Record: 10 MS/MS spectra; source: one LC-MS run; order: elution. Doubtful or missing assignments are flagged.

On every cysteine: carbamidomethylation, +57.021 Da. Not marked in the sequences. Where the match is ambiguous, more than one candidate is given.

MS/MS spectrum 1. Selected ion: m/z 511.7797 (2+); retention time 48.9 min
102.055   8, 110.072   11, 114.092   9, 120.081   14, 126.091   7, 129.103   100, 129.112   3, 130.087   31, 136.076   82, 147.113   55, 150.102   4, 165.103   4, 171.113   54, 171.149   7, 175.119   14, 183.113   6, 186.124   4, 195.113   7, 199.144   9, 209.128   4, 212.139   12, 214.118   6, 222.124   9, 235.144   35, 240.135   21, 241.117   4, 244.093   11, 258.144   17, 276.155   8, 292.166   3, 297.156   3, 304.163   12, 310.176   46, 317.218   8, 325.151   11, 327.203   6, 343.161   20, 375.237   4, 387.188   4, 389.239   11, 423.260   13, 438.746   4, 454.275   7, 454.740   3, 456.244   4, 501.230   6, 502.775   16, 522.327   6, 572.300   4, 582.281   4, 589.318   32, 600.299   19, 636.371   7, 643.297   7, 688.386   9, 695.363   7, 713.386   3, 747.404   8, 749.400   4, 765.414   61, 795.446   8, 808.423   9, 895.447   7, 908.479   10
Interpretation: [Acetyl]-SKENVLYK
Certainty: 0.90
Close rivals: none in contention
Labelled peaks: y1-H2O 129.103; imm. Y 136.076; y6 765.414; y1 147.113; y2 310.176; y1-NH3 130.087; b2-H2O 240.135; int(ENV) 343.161; b5 600.299; b2 258.144; parent-H2O^2 502.775; y3 423.260; int(ENV-H2O) 325.151; int(EN) 244.093; a1 102.055; y6-H2O 747.404; y5 636.371; b4 501.230; y4 522.327; int(NV) 214.118; int(NVL) 327.203; int(NV-CO) 186.124; int(ENVL) 456.244; a5 572.300; b3 387.188; y7-NH3^2 438.746; b2-NH3 241.117; b6 713.386; y2-H2O 292.166

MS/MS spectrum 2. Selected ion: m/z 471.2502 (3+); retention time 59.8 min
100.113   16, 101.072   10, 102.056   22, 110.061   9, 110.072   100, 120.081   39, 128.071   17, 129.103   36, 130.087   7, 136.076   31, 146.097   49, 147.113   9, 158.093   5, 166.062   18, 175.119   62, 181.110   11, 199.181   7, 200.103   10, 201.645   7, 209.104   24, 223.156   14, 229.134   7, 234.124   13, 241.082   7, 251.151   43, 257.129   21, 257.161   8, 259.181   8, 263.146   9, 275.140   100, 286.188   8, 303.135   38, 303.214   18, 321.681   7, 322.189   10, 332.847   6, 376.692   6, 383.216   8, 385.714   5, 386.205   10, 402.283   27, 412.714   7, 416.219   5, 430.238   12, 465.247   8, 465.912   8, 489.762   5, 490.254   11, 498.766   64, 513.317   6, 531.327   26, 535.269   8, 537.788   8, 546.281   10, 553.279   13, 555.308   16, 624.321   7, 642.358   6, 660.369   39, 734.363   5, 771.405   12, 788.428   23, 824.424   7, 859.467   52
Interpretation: [Delta:H(2)C(2)]-EFLHAQEEVKR
Certainty: 0.90
Close rivals: none in contention
Labelled peaks: a2 275.140; imm. H 110.072; y8^2 498.766; y1 175.119; y7 859.467; int(LH) 251.151; y5 660.369; imm. F 120.081; b2 303.135; y3 402.283; y4 531.327; int(HA) 209.104; y6 788.428; imm. E 102.056; y2 303.214; a1 128.071; y9^2 555.308; int(LH-CO) 223.156; b4 553.279; y6-NH3 771.405; y7^2 430.238; int(HA-CO) 181.110; y8-NH3^2 490.254; imm. Q 101.072; int(AQ) 200.103; int(LHA) 322.189; y6-NH3^2 386.205; b4-H2O 535.269; y4-H2O^2 257.161; parent-H2O^3 465.247; y2-NH3 286.188; b5 624.321; y3^2 201.645; y5-H2O^2 321.681; y5-H2O 642.358; y4-H2O 513.317; y8^3 332.847; b6^2 376.692; y6-H2O^2 385.714; b3 416.219; y1-NH3 158.093; y8-H2O^2 489.762; b6-H2O 734.363

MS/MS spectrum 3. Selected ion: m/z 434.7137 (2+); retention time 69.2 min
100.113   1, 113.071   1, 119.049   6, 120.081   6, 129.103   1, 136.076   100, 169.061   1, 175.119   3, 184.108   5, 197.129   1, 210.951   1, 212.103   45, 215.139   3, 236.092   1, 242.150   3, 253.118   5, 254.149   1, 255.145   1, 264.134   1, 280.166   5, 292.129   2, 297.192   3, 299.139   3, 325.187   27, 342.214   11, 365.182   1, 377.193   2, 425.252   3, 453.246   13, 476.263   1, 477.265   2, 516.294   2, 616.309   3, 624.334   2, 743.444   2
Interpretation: [Delta:H(2)C(2)]-ANLQYYA
Certainty: 0.90
Close rivals: none in contention
Labelled peaks: imm. Y 136.076; b2 212.103; b3 325.187; b4 453.246; a2 184.108; y2 253.118; b5 616.309; a3 297.192; int(LQ) 242.150; a4 425.252; int(QY) 292.129; int(QY-CO) 264.134

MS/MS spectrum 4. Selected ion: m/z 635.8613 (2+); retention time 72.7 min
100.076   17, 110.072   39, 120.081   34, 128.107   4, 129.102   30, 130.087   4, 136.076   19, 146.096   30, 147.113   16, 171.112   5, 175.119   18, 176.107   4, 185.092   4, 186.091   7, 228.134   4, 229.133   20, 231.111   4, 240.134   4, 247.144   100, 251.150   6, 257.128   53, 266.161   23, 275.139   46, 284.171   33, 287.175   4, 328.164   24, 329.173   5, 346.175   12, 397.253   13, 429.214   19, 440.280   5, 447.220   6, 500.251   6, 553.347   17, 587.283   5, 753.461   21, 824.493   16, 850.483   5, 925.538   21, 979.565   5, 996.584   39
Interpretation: [Delta:H(2)C(2)]-FTATASLGVIHK
Certainty: 0.80
Close rivals: none in contention
Labelled peaks: a2 247.144; b2-H2O 257.128; b2 275.139; y10 996.584; imm. H 110.072; imm. F 120.081; y2 284.171; y1-H2O 129.102; a1 146.096; b3-H2O 328.164; y2-H2O 266.161; y9 925.538; y7 753.461; b4-H2O 429.214; y5 553.347; y8 824.493; y1 147.113; y3 397.253; b3 346.175; b5-H2O 500.251; int(IH) 251.150; b4 447.220; y10-NH3 979.565; int(LG) 171.112; b6-H2O 587.283; y1-NH3 130.087

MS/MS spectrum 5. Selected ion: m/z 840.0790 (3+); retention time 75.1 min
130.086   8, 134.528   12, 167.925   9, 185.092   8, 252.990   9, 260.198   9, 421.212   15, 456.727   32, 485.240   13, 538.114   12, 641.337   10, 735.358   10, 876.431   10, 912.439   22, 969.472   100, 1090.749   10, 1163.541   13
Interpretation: [Acetyl]-RAAAASAAEAGIATTGTEDSDDALLK
Certainty: 0.40
Close rivals: none in contention
Labelled peaks: b11 969.472; b10^2 456.727; b9^2 421.212; y11 1163.541; b11^2 485.240; y8 876.431; b7 641.337; y2 260.198; y1-NH3 130.086

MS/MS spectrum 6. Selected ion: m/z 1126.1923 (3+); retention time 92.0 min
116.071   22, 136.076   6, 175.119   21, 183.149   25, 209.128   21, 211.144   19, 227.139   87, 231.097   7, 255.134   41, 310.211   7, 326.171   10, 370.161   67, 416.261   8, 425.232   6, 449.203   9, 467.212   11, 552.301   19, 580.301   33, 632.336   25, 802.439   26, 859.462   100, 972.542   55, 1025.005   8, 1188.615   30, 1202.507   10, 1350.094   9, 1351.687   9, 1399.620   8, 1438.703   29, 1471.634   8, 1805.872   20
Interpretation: [Delta:H(2)C(2)]-EVDPLVYNM[Oxidation]SHEDPGNVSYSEIGGLSEQIR
Certainty: 0.30
Close rivals: [Delta:H(2)C(2)]-EVDPLVYNMSHEDP[Oxidation]GNVSYSEIGGLSEQIR [0.10]
The site of the modification is ambiguous.
Labelled peaks under the best match: y8 859.462; a2 227.139; b3 370.161; y9 972.542; b2 255.134; b5 580.301; y11 1188.615; y13 1438.703; y7 802.439; int(PL-CO) 183.149; y5 632.336; y1 175.119; int(PL) 211.144; a5 552.301; b4 467.212; int(DPL) 326.171; y12 1351.687; b4-H2O 449.203; y3 416.261; int(PLV) 310.211; imm. Y 136.076

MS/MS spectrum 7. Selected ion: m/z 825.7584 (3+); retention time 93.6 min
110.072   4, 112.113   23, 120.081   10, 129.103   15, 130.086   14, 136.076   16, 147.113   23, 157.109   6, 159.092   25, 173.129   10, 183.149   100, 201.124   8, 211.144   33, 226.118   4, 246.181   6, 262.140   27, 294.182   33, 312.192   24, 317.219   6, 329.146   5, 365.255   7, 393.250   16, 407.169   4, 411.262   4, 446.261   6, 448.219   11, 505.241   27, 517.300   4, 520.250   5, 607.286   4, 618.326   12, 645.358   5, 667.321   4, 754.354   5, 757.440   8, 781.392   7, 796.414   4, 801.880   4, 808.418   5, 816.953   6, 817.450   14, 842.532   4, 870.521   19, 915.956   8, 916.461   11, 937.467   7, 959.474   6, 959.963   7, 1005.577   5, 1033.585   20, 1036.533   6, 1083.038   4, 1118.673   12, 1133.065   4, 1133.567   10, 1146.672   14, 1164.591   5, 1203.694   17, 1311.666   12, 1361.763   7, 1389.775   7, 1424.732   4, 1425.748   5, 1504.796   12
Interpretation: [Delta:H(2)C(2)]-AITVFSPDGHLFQVEYAQEAVK
Certainty: 0.85
Close rivals: none in contention
Labelled peaks: a2 183.149; b3-H2O 294.182; b2 211.144; b3 312.192; y1 147.113; b4-H2O 393.250; imm. Y 136.076; y1-H2O 129.103; y1-NH3 130.086; b12 1311.666; b16^2 M+1 916.461; int(TV-CO) 173.129; imm. F 120.081; y20^2 M+1 1133.567; int(TV) 201.124; b16^2 915.956; y8 937.467; y13^2 781.392; y9 1036.533; y3 317.219; y17^2 959.474; y2 246.181; y4 446.261; int(PDGHL) 520.250; y7 808.418; b11 1164.591; int(AQE) 329.146; b6 645.358; b4 411.262; y12 1424.732; y20^2 1133.065; imm. H 110.072; int(PDGH) 407.169; int(PDGHLF) 667.321

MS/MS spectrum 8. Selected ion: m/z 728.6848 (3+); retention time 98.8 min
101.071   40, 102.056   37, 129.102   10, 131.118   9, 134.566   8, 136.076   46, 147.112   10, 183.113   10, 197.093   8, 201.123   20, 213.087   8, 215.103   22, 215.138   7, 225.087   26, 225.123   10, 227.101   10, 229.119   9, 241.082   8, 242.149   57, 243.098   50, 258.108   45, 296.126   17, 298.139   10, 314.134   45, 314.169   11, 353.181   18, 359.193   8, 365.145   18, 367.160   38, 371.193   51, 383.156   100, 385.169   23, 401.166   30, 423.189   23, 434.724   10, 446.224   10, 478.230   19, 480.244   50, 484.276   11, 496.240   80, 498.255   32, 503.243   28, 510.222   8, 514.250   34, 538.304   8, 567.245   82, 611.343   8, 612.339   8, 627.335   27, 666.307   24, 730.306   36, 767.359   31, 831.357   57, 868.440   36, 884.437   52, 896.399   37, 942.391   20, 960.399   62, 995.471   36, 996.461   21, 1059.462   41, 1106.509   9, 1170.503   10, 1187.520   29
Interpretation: [Acetyl]-EAASILQELQVETYGSM[Oxidation]EK
Certainty: 0.85
Close rivals: none in contention
Labelled peaks: b4-H2O 383.156; y5 567.245; b5-H2O 496.240; y8 960.399; int(LQ) 242.149; y7 831.357; b8 884.437; int(LQE) 371.193; b2 243.098; imm. Y 136.076; int(QE) 258.108; b3 314.134; y9 1059.462; imm. Q 101.071; imm. E 102.056; y8-CH4SO 896.399; y9-CH4SO 995.471; y6 730.306; b5 514.250; y7-CH4SO 767.359; b4 401.166; y10 1187.520; y5-CH4SO 503.243; b6 627.335; b2-H2O 225.087; y6-CH4SO 666.307; y3 423.189; a2 215.103; int(SI) 201.123; y8-H2O 942.391; int(LQE-H2O) 353.181; b3-H2O 296.126; int(ILQE) 484.276; y4-CH4SO 446.224; int(SI-H2O) 183.113; y10-NH3 1170.503; y1 147.112; y1-H2O 129.102; int(VE) 229.119; y4 510.222; y3-CH4SO 359.193

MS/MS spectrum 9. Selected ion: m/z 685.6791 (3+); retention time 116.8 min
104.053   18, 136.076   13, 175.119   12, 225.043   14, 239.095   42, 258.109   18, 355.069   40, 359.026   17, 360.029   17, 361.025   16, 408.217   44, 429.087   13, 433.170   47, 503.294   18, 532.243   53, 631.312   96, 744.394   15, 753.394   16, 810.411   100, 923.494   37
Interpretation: [Acetyl]-FEGGVVIAADMLGSYGSLAR
Certainty: 0.40
Close rivals: none in contention
Labelled peaks: y8 810.411; b6 631.312; b5 532.243; b4 433.170; y9 923.494; imm. M 104.053; int(AAD) 258.109; y5 503.294; y7 753.394; b7 744.394; imm. Y 136.076; y1 175.119

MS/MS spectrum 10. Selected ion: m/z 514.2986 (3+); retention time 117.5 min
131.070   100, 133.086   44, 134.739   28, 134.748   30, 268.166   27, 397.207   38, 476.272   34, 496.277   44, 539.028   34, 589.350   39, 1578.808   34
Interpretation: [Delta:H(2)C(2)]-LQEVIETLLSLEK
Certainty: 0.40
Close rivals: none in contention
Labelled peaks: b4 496.277; y5 589.350; b3 397.207; y4 476.272; b2 268.166

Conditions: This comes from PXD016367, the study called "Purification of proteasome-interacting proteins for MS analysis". Taxon: Homo sapiens. Experimental condition: strain: HCT116; material: cells; genotype: PSMD6-EGFP-3xFLAG knock-in (homozygous); treatment: formaldehyde cross-linking 0.2%; extract: anti-FLAG pull-down, FLAG peptide elution. Digestion enzyme: trypsin. Tandem mass spectra were obtained on Q Exactive by means of HCD fragmentation.